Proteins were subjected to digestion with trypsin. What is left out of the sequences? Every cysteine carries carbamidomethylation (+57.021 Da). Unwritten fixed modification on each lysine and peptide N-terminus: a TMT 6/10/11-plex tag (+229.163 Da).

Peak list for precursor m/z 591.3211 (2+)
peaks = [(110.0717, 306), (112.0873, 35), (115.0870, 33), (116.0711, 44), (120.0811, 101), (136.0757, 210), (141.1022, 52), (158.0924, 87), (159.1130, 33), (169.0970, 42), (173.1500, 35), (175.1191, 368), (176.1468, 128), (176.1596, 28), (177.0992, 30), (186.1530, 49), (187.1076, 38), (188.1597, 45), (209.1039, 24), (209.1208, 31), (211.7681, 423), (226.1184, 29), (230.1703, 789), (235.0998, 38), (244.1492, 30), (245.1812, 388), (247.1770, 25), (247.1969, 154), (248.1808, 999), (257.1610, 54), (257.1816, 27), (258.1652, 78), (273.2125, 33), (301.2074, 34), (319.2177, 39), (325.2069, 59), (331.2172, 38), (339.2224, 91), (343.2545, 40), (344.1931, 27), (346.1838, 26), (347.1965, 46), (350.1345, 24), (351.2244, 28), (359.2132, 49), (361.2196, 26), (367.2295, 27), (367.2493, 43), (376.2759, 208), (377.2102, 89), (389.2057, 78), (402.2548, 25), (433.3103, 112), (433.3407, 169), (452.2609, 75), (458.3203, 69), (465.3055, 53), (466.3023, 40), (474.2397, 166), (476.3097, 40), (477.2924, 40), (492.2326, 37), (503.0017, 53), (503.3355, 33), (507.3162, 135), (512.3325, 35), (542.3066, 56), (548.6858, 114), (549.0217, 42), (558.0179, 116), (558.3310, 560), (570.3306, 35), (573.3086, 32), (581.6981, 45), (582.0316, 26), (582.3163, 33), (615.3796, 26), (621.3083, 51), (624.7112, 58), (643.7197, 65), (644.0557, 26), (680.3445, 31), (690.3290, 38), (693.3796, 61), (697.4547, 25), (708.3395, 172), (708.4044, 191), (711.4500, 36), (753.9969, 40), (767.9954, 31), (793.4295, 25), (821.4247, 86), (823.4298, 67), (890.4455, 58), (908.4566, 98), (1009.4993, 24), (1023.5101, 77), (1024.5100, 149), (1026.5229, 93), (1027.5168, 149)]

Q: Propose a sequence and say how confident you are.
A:
- EDFSLSVR (confident)

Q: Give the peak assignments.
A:
| m/z | ion |
|---|---|
| 112.09 | immonium R-NH3 |
| 120.08 | immonium F |
| 158.09 | y1-NH3 |
| 175.12 | y1 |
| 230.17 | whole tag |
| 257.16 | y2-NH3 |
| 331.22 | a1 |
| 344.19 | y3-NH3 |
| 359.21 | b1 |
| 361.22 | y3 |
| 474.24 | b2 |
| 582.32 | parent-H2O++ |
| 621.31 | b3 |
| 680.34 | a4 |
| 690.33 | b4-H2O |
| 708.34 | b4 |
| 708.40 | y6 |
| 793.43 | a5 |
| 821.42 | b5 |
| 823.43 | y7 |
| 890.45 | b6-H2O |
| 908.46 | b6 |

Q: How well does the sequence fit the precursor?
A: The theoretical m/z is 591.3218, which gives an error of -1.2 ppm.